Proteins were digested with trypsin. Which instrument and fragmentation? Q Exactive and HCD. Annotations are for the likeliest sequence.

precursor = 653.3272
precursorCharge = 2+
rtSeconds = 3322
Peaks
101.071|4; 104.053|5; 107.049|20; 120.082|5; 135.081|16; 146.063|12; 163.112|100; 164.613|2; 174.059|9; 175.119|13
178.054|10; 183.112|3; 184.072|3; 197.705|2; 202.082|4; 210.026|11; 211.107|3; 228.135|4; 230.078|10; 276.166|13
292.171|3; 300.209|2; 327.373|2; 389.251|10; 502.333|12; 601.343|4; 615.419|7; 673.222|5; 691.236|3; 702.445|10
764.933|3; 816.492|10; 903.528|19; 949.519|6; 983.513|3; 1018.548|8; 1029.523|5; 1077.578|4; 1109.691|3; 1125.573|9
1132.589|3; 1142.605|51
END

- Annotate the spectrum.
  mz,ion
175.119,y1 +R
276.166,y2 +T
389.251,y3 +I
502.333,y4 +L
615.419,y5 +L
702.445,y6 +S
816.492,y7 +N
903.528,y8 +S
1018.548,y9 +D
1132.589,y10 +N
174.059,b1 +[Acetyl]-M
691.236,b6
673.222,b6-H2O
146.063,a1
104.053,immonium M

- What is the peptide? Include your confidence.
  [Acetyl]-MNDSNSLLITR - 99%

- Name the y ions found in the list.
  y1, y2, y3, y4, y5, y6, y7, y8, y9 and y10.